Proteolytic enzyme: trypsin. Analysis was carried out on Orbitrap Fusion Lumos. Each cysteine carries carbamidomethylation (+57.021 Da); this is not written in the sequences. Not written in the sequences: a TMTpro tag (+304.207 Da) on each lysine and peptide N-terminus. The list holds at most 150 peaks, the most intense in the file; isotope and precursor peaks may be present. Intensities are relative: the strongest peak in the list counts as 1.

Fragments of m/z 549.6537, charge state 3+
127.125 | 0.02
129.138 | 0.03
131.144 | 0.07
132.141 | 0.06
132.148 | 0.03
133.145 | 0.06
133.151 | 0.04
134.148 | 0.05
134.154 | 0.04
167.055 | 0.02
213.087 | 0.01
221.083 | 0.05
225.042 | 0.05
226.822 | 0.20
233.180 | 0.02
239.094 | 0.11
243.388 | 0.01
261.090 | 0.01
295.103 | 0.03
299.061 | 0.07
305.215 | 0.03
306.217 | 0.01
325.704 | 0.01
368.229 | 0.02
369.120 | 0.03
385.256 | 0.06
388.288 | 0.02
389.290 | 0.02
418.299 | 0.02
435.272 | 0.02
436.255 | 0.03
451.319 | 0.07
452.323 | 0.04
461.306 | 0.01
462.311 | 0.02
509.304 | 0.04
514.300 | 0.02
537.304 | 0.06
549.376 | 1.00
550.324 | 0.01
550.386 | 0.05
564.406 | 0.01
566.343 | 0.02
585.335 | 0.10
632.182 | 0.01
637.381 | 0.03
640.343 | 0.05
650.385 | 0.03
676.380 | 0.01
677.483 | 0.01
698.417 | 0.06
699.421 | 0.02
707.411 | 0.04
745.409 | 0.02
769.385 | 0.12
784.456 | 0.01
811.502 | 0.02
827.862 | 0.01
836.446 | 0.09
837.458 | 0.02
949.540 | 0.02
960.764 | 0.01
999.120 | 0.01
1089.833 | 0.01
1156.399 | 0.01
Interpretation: MTIGEIIAEPLR
Match confidence: 99%
Modifications: only the fixed ones
Formula: C67[13C]7H128N16[15N]2O21S
Monoisotopic mass: 1645.9398 Da
Intensity explained: 31%
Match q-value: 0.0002
Marked peaks: 127.125 (reporter ion); 129.138 (reporter ion); 131.144 (reporter ion); 132.141 (reporter ion); 132.148 (reporter ion); 133.145 (reporter ion); 133.151 (reporter ion); 134.148 (reporter ion); 134.154 (reporter ion); 305.215 (cleaved tag); 306.217 (cleaved tag iso1); 368.229 (y3-NH3); 385.256 (y3); 436.255 (b1); 509.304 (a2); 514.300 (y4); 537.304 (b2); 585.335 (y5); 650.385 (b3); 698.417 (y6); 699.421 (y6 iso1); 707.411 (b4); 811.502 (y7); 836.446 (b5); 949.540 (b6)